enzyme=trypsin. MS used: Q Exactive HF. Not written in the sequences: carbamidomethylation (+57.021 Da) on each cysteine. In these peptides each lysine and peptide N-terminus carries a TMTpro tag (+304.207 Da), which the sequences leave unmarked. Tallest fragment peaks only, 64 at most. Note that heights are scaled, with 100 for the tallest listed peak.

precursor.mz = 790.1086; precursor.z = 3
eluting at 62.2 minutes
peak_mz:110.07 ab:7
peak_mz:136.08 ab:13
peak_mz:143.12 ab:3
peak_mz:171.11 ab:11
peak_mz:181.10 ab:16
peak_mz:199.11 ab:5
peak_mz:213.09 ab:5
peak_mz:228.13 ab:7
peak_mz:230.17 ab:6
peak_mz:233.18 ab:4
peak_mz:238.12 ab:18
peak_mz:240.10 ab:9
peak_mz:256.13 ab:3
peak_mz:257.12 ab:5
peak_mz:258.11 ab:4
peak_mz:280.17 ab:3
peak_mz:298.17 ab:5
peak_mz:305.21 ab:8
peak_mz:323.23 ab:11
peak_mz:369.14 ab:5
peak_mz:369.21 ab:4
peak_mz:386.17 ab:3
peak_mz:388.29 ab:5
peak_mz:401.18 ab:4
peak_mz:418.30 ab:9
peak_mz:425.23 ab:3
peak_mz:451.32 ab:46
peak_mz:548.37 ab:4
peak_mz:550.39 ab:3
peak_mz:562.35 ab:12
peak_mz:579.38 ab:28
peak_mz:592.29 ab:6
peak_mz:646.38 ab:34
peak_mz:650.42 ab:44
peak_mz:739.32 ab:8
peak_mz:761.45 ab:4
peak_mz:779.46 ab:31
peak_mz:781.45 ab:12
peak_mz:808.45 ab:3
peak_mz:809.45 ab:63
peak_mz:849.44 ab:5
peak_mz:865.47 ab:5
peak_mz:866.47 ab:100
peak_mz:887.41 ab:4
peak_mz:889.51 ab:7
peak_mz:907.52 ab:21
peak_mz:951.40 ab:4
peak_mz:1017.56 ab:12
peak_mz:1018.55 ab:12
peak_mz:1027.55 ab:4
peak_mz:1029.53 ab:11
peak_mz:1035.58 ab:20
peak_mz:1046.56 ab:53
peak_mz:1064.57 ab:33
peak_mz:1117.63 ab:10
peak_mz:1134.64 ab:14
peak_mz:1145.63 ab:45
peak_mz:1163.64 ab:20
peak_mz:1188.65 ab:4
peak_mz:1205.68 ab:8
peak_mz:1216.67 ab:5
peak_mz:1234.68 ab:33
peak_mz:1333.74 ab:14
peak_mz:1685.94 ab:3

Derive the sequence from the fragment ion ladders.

Given a precursor m/z of 790.1086 and a charge of 3+, the neutral mass equals 2367.304 Da.

y ions read from the C-terminal end; the starting point is water plus a proton (19.018):
y1 451.32: +432.30 = K(+304.21)
y2 579.38: +128.06 = Q
y3 650.42: +71.04 = A
y4 779.46: +129.04 = E
y5 907.52: +128.06 = Q
y6 1035.58: +128.06 = Q
y7 1134.64: +99.06 = V
y8 1205.68: +71.04 = A
From: last y ion; to: whole peptide (MH+); difference: 1162.63 = residues left unassigned

From the N-terminus, the b series, with one proton (1.007) as its origin:
b1 418.30: +417.29 = L/I with the terminal +304.21
b? 646.38: +228.08 = a gap that fits M + P, or N + N (order open)
b? 809.45: +163.07 = Y
b? 866.47: +57.02 = G
b? 1064.57: +198.10 = a gap that fits P + T (order open)
b? 1163.64: +99.07 = V
b? 1234.68: +71.04 = A
b? 1333.74: +99.06 = V

Partial sequence: L{228.08}YG{198.10}VAVQQEAQK. Leu and Ile weigh the same, so both are written L.

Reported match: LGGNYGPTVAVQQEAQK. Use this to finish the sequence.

GGN weighs 228.086, for the gap of 228.08.
PT weighs 198.100, for the gap of 198.10.
Calculated mass 2367.304 Da; observed 2367.304 Da.

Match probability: 0.99
Marked peaks:
b6	866.47
b5	809.45
b8-H2O	1046.56
y1	451.32
b9-H2O	1145.63
y3	650.42
b4	646.38
b10	1234.68
b8	1064.57
y4	779.46
y2	579.38
y5	907.52
b9	1163.64
y6	1035.58
GPT-H2O internal	238.12
PT-H2O internal	181.10
b11	1333.74
y7	1134.64
Imm-Y	136.08
y6-NH3	1018.55
y6-H2O	1017.56
y2-NH3	562.35
a5	781.45
VA internal	171.11
b1	418.30
QE-H2O internal	240.10
y8	1205.68
intact tag	305.21
VQ internal	228.13
y5-H2O	889.51
QQ internal	257.12
PT internal	199.11
b6-NH3	849.44
b10-H2O	1216.67
y4-H2O	761.45
PTVA internal	369.21
y8-NH3	1188.65
QE internal	258.11
VA-CO internal	143.12
GPT internal	256.13
QQE internal	386.17